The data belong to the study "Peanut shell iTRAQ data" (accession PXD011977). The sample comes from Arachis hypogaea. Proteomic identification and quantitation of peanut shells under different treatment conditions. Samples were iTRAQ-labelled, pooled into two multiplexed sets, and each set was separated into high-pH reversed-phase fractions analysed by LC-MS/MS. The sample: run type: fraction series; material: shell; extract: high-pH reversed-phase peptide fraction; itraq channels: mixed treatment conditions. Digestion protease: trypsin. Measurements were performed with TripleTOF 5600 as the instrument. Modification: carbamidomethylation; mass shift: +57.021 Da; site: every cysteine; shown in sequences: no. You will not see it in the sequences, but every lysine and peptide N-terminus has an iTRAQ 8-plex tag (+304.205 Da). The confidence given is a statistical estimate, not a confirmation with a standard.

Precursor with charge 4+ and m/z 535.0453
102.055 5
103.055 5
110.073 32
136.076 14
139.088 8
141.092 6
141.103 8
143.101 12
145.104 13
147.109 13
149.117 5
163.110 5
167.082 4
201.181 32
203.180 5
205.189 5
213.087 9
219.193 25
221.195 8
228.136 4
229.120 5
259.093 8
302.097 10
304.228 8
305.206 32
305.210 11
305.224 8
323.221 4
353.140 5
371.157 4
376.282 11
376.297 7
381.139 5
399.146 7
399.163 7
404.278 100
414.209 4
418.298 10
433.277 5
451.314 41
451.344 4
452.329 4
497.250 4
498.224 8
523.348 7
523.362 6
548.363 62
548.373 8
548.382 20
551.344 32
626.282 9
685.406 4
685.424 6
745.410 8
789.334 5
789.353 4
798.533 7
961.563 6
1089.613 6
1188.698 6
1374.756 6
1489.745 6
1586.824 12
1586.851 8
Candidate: VFPN[Deamidated]GEVQYLHPK (85%) / VFPNGEVQYLHPK via the M+1 peak (10%)
The 1 Da shift has two readings: isotope or deamidation.
Modifications: deamidation on N4 | Formula: C86[13C]14H153N23[15N]2O26 | Monoisotopic mass: 2136.1829 Da | Precursor mass error: -14.4 ppm | Matched intensity: 42% | Bond coverage: 9 of 12 | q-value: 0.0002 | Neutral mass: 2136.152 Da
Assigned peaks (top candidate):
102.055 5 E immonium
103.055 5 unknown
110.073 32 H immonium
136.076 14 Y immonium
139.088 8 unknown
141.092 6 unknown
141.103 8 unknown
143.101 12 unknown
145.104 13 unknown
147.109 13 unknown
149.117 5 unknown
163.110 5 unknown
167.082 4 unknown
201.181 32 unknown
203.180 5 unknown
205.189 5 unknown
213.087 9 unknown
219.193 25 unknown
221.195 8 unknown
228.136 4 unknown
229.120 5 unknown
259.093 8 unknown
302.097 10 int. N[Deamidated]GE
304.228 8 unknown
305.206 32 unknown
305.210 11 whole tag
305.224 8 unknown
323.221 4 unknown
353.140 5 unknown
371.157 4 unknown
376.282 11 a1
376.297 7 unknown
381.139 5 unknown
399.146 7 int. PN[Deamidated]GE
399.163 7 unknown
404.278 100 b1
414.209 4 int. YLH
418.298 10 unknown
433.277 5 unknown
451.314 41 y1
451.344 4 unknown
452.329 4 unknown
497.250 4 unknown
498.224 8 unknown
523.348 7 a2
523.362 6 unknown
548.363 62 unknown
548.373 8 y2
548.382 20 unknown
551.344 32 b2
626.282 9 unknown
685.406 4 unknown
685.424 6 y3
745.410 8 unknown
789.334 5 unknown
789.353 4 unknown
798.533 7 unknown
961.563 6 y5
1089.613 6 y6
1188.698 6 y7
1374.756 6 y9
1489.745 6 unknown
1586.824 12 unknown
1586.851 8 y11